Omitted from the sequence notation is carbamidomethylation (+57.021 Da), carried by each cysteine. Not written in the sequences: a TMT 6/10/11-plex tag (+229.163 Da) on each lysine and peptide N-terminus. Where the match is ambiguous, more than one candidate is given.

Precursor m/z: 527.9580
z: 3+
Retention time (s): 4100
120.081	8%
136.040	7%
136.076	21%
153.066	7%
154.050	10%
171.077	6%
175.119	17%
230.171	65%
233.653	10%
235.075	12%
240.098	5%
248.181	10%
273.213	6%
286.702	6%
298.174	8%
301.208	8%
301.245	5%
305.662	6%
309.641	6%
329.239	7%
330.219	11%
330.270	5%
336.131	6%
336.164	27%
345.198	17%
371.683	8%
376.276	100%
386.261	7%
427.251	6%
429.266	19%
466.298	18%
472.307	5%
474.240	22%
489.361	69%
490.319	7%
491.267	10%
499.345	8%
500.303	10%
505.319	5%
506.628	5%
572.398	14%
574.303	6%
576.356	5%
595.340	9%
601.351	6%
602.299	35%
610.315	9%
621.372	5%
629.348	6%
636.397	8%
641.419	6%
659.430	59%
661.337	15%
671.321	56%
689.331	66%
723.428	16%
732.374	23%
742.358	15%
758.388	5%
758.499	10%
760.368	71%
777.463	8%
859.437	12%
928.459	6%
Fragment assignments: {"y1 +K": 376.276, "y2 +L": 489.361, "y3 +M(+15.99)": 636.397, "y4 +S": 723.428, "b1 +D": 345.198, "b2 +E": 474.240, "b3 +Q": 602.299, "b4 +S": 689.331, "b5 +A": 760.368, "b6 +V": 859.437, "y3-CH4SO": 572.398, "y4-CH4SO": 659.430, "y5-CH4SO": 758.499, "b4-H2O": 671.321, "b5-H2O": 742.358, "b7-H2O": 928.459, "a3": 574.303, "a4": 661.337, "a5": 732.374, "precursor-CH4SO³⁺": 506.628, "int. SM(+15.99)": 235.075, "cleaved tag": 230.171}
Sequence: DEQSAVSM(+15.99)LK
Reliability: confident
Modified residues: oxidation on M8
Chemical formula: C61[13C]8H118N14[15N]2O23S
Theoretical neutral mass: 1580.8486 Da
Precursor mass error: +2.3 ppm
Matched intensity: 66%
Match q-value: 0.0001
Protein match: Spectrin beta chain, non-erythrocytic 1 (Sptbn1, Q62261)
Protein positions: 1623-1632
Protein's organism: Mus musculus
Measured neutral mass: 1580.852 Da

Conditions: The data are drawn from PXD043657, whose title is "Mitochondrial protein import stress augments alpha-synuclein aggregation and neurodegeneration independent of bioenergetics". The sample comes from Mus musculus. The sample: material: spinal cord, Triton X-100 insoluble fraction; extract: 0.5% Triton X-100 insoluble fraction. The protein sample was treated with trypsin for digestion. The instrument in this experiment was Orbitrap Fusion Lumos.